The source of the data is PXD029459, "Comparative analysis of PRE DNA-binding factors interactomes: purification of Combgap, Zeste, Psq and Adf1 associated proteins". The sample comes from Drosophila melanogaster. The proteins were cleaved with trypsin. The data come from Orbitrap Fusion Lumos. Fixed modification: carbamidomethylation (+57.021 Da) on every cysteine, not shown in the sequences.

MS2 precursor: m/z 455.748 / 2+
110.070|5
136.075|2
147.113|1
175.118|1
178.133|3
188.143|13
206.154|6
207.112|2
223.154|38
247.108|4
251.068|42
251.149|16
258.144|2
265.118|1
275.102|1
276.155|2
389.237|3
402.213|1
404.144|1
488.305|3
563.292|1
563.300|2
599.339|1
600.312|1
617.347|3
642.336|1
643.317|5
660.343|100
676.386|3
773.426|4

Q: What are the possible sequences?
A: HIPGSPFR [near certain]

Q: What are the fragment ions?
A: y1 +R = 175.118, y5 = 563.292, y6 +P = 660.343, y7 +I = 773.426, b2 +HI = 251.149, y3-17 = 402.213, y6-18 = 642.336, y6-17 = 643.317, a2 = 223.154, immonium H = 110.070

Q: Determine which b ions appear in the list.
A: b2.

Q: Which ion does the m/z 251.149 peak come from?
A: Peak m/z 251.149 -> b2: the first 2 residues (HI), charge 1+.

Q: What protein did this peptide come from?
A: Filamin-A (cher, Q9VEN1), residues 1012 to 1019.

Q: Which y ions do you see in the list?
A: y1, y5, y6 and y7.